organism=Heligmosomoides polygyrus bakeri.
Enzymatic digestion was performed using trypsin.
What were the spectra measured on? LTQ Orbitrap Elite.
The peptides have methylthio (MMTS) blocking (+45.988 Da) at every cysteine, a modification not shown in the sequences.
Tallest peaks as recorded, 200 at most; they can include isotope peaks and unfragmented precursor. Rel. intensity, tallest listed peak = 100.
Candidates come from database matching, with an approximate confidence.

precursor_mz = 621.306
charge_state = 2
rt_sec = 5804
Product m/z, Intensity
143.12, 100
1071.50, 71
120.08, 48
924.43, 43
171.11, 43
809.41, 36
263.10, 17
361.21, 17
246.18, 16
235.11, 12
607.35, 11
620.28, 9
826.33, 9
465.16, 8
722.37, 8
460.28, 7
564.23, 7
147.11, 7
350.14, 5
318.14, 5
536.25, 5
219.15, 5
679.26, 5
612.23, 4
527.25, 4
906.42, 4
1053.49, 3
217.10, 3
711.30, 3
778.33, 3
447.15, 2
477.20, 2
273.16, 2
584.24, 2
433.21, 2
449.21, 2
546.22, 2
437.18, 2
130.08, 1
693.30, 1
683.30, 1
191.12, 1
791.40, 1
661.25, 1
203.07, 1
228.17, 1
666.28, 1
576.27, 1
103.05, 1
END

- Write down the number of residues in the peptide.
  Residues: 11.

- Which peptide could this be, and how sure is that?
  1. AVFDSDFVDVK - 99%

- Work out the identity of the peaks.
  147.11 y1; 246.18 y2; 361.21 y3; 460.28 y4; 607.35 y5; 722.37 y6; 809.41 y7; 924.43 y8; 1071.50 y9; 536.25 y9++; 171.11 b2; 433.21 b4; 228.17 y2-H2O; 791.40 y7-H2O; 906.42 y8-H2O; 1053.49 y9-H2O; 527.25 y9-H2O++; 143.12 a2; 203.07 int(DS); 235.11 int(FD-CO); 263.10 int(FD); 350.14 int(FDS); 449.21 int(VFDS); 465.16 int(FDSD); 477.20 int(DFVD); 120.08 imm. F

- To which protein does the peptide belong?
  thioredoxin-dependent peroxiredoxin (HPBE_LOCUS24496, A0A183GP77), residues 17 to 27.

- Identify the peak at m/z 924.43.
  Ion: y8. m/z: 924.43. Corresponds to the last 8 residues (DSDFVDVK), charge 1+.

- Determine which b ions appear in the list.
  b2 and b4.

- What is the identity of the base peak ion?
  The m/z 143.12 peak is a2, meaning the first 2 residues (AV), charge 1+, minus CO.